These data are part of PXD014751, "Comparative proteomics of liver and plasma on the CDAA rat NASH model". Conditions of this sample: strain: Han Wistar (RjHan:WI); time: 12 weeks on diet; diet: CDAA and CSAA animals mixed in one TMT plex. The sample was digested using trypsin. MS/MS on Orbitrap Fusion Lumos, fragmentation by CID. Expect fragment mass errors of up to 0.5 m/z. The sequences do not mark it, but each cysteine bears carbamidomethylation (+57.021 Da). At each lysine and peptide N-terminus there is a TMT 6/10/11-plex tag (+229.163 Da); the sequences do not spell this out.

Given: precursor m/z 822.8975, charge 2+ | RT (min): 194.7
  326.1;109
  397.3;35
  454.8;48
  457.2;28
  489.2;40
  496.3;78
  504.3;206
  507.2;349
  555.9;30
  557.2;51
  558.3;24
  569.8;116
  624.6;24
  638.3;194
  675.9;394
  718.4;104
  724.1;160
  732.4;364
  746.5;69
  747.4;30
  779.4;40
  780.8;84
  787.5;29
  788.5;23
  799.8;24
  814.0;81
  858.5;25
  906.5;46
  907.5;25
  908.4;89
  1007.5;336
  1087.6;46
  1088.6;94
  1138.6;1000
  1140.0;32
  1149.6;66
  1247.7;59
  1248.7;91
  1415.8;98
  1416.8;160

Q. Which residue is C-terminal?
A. Residue: tyrosine (Y).

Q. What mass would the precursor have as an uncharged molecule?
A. 1643.780 Da = 2 × (m/z − 1.00728).

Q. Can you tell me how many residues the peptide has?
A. Number of residues: 11.

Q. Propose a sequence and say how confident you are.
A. EHPWEVMPDLY
Conf.: 0.99
Other contenders: none found

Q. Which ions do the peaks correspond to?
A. 507.2 y4, 638.3 y5, 1149.6 y9, 496.3 b2, 779.4 b4, 908.4 b5, 454.8 b5(2+), 1007.5 b6, 504.3 b6(2+), 1138.6 b7, 569.8 b7(2+), 675.9 b9(2+), 732.4 b10(2+), 489.2 y4-18, 814.0 precursor-18(2+)

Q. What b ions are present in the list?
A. b2, b4, b5, b6, b7, b9 and b10.

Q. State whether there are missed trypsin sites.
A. Zero.